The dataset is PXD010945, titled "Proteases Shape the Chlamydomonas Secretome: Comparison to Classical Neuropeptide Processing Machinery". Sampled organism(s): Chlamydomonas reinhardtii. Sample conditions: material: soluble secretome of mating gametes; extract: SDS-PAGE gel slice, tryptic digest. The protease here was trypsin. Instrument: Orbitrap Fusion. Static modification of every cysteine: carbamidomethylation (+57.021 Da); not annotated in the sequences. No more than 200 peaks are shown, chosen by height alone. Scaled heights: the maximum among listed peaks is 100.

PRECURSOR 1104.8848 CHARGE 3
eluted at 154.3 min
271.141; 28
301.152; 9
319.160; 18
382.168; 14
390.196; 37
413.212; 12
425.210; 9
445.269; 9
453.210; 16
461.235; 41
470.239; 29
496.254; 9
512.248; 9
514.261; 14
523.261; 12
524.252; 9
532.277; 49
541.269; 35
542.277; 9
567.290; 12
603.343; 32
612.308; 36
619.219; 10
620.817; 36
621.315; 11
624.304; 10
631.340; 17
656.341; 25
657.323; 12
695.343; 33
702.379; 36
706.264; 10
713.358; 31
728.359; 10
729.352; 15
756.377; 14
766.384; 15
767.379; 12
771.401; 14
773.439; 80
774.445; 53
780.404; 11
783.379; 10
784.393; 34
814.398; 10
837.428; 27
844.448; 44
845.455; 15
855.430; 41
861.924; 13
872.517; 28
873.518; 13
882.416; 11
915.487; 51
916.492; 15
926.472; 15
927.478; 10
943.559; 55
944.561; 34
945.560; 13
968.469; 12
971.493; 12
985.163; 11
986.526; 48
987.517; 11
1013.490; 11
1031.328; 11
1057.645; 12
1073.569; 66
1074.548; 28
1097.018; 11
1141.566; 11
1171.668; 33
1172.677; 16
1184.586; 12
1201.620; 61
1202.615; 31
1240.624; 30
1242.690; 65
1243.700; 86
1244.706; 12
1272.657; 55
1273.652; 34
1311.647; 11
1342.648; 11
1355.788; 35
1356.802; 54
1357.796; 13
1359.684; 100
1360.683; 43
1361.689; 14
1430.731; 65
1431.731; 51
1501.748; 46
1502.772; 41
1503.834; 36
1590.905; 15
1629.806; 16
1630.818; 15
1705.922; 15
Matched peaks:
319.160 → y(3) +GDK
390.196 → y(4) +A
461.235 → y(5) +A
532.277 → y(6) +A
631.340 → y(7) +V
702.379 → y(8) +A
844.448 → y(10) +AA
915.487 → y(11) +A
986.526 → y(12) +A
1073.569 → y(13) +S
1201.620 → y(14) +Q
1272.657 → y(15) +A
1359.684 → y(16) +S
1430.731 → y(17) +A
1501.748 → y(18) +A
1629.806 → y(20) +GA
271.141 → b(4)
470.239 → b(6) +QA
541.269 → b(7) +A
612.308 → b(8) +A
713.358 → b(9) +T
784.393 → b(10) +A
855.430 → b(11) +A
926.472 → b(12) +A
1013.490 → b(13) +S
1141.566 → b(14) +Q
1240.624 → b(15) +V
1311.647 → b(16) +A
301.152 → y(3)-18
514.261 → y(6)-18
756.377 → y(9)-17
1184.586 → y(14)-17
1342.648 → y(16)-17
382.168 → b(5)-17
453.210 → b(6)-17
523.261 → b(7)-18
524.252 → b(7)-17
695.343 → b(9)-18
766.384 → b(10)-18
837.428 → b(11)-18
542.277 → b(7) iso1
845.455 → y(10) iso1
916.492 → y(11) iso1
927.478 → b(12) iso1
1202.615 → y(14) iso1
1273.652 → y(15) iso1
1360.683 → y(16) iso1
1361.689 → y(16) iso2
1431.731 → y(17) iso1
1630.818 → y(20) iso1
Likeliest peptide: AGAAQAAATAAASQVAEAATGAAASAQSAAAAAVAAAGDK - near certain, 99%
Chemical formula: C135H226N44O53; Share of listed intensity explained: 57%; Bond coverage: 28 of 39; Protein match: ADP-ribosylglycohydrolase (CHLRE_11g477950v5, A0A2K3D8I0); Neutral mass: 3311.633 Da; Order not shown by the fragments: A1-A4, Q5-A6, E17-T20, G21-A22, G38-K40
Likely co-fragmented peptide: SGETEDSFIADLAVGLASGQIK/2 at m/z 1104.56, with y(6) 603.343, b(6) 619.219, y(9) 872.517, y(10) 943.559, y(12) 1171.668, y(14) 1355.788